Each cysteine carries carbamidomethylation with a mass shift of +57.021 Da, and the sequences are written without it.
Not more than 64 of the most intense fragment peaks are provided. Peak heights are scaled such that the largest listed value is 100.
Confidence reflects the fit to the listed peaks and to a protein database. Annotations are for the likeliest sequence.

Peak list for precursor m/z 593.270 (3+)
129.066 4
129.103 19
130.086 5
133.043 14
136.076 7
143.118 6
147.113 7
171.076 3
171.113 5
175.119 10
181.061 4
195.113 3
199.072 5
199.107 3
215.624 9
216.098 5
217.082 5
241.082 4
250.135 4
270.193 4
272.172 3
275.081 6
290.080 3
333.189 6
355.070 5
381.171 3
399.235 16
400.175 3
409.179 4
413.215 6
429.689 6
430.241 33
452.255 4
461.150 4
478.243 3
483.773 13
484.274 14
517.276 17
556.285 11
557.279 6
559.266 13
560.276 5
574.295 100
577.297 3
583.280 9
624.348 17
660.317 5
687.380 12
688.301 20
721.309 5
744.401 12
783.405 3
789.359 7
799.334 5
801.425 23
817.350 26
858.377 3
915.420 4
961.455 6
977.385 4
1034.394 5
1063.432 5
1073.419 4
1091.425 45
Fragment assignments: 133.043 (C(cam) immonium); 143.118 (int. GL-CO); 171.113 (int. GL); 175.119 (y1); 199.107 (int. PT); 215.624 (y4++); 250.135 (y5-H2O++); 270.193 (b2); 275.081 (int. CGG); 290.080 (int. EC); 333.189 (y3); 399.235 (b3); 400.175 (b6-H2O++); 409.179 (b6++); 413.215 (y4-NH3); 430.241 (y4); 517.276 (y5); 556.285 (y6-H2O); 559.266 (b4); 574.295 (y6); 687.380 (y7); 744.401 (y8); 783.405 (y9-H2O); 789.359 (a6); 799.334 (b6-H2O); 801.425 (y9); 817.350 (b6); 961.455 (y10); 977.385 (b7); 1063.432 (a9); 1073.419 (b9-H2O); 1091.425 (b9)
Candidate: RLECEECGGLGSPTGR, probability 99%
Mods: only the fixed ones | Intensity explained: 67%

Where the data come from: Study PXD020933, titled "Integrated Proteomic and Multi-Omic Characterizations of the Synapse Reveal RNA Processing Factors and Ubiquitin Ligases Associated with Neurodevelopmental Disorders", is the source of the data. Species in the dataset: Homo sapiens and Mus musculus. PSD fractionation (sucrose/Triton/deoxycholate) or antibody immunoprecipitation from cortex lysate; SDS-PAGE, gel slices trypsin-digested, peptides extracted, stage-tip desalting; nanoLC (EASY-nLC1200) on Q Exactive Plus Orbitrap. The protease here was trypsin. The data were collected using HCD fragmentation.